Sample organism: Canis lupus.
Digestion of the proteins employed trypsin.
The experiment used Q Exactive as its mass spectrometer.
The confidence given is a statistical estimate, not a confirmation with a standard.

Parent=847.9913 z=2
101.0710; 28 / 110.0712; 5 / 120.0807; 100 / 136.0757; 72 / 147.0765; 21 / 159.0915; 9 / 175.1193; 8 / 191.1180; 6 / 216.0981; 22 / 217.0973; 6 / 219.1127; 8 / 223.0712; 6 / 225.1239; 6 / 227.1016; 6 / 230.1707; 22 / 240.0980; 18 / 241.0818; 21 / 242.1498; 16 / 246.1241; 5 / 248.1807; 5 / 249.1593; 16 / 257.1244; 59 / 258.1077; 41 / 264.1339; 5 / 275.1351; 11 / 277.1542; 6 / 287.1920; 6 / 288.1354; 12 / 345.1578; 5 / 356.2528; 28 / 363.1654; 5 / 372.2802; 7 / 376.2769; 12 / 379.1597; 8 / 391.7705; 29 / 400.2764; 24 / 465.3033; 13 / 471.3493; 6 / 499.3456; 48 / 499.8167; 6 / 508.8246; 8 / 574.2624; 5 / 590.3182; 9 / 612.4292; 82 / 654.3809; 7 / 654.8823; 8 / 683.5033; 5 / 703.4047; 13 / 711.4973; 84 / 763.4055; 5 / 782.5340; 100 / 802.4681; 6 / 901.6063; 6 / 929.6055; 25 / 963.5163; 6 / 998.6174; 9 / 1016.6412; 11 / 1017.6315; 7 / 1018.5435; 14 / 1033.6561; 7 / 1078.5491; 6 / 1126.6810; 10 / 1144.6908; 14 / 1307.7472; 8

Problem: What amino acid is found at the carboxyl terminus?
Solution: Glutamine, i.e. Q.

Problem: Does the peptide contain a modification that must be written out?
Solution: Yes: a TMT 6/10/11-plex tag on the N-terminus.

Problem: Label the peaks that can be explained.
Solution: y1 +Q = 147.08; y2 +Q = 275.14; b1 +(+229.16)-G = 287.19; b2 +L = 400.28; b3 +V = 499.35; b4 +L = 612.43; b5 +V = 711.50; b6 +A = 782.53; b7 +F = 929.61; b8 +S = 1016.64; b9 +Q = 1144.69; b10 +Y = 1307.75; y2-H2O = 257.12; y2-NH3 = 258.11; b8-H2O = 998.62; b9-H2O = 1126.68; a2 = 372.28; a3 = 471.35; a5 = 683.50; a7 = 901.61; AF-CO internal = 191.12; SQ internal = 216.10; AF internal = 219.11; LQ internal = 242.15; YL-CO internal = 249.16; YL internal = 277.15; FSQ-H2O internal = 345.16; FSQ internal = 363.17; SQY internal = 379.16; Q immonium = 101.07; F immonium = 120.08; Y immonium = 136.08; cleaved tag = 230.17

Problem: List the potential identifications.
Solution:
#1 (+229.16)-GLVLVAFSQYLQQ - 99%

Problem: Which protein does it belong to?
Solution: Albumin (ALB, P49822), residues 45 to 57.

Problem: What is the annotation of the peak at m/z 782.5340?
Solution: At m/z 782.5340: b6, corresponding to the first 6 residues (GLVLVA), charge 1+.

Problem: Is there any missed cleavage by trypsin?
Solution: Missed sites: 0.